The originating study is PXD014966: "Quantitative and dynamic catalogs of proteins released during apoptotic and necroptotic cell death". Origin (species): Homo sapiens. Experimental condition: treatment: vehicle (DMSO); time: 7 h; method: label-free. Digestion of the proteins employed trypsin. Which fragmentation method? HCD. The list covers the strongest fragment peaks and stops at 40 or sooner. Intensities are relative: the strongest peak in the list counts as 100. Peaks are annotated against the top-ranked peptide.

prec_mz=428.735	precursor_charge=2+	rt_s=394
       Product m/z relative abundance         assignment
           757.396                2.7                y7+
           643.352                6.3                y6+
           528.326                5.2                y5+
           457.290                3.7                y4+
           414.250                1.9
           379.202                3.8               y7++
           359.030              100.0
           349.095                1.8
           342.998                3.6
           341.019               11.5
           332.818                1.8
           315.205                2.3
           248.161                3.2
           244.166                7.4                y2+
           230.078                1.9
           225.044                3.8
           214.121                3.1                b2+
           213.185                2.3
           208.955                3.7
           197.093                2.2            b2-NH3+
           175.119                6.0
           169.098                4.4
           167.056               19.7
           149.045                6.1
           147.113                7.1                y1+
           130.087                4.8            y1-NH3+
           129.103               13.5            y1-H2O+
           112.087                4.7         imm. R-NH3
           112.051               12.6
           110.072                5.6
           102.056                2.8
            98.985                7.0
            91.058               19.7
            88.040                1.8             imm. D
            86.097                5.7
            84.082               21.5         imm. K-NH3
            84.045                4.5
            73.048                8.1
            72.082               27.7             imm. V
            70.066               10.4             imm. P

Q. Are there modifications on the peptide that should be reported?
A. The answer is no.

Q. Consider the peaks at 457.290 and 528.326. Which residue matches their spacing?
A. Measured gap 71.036 versus residue mass 71.037: a match to alanine (A).

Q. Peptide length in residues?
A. The peptide has 8 residues.

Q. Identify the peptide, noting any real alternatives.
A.
1. VNDAGRPK	high

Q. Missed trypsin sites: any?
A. Missed cleavages: none.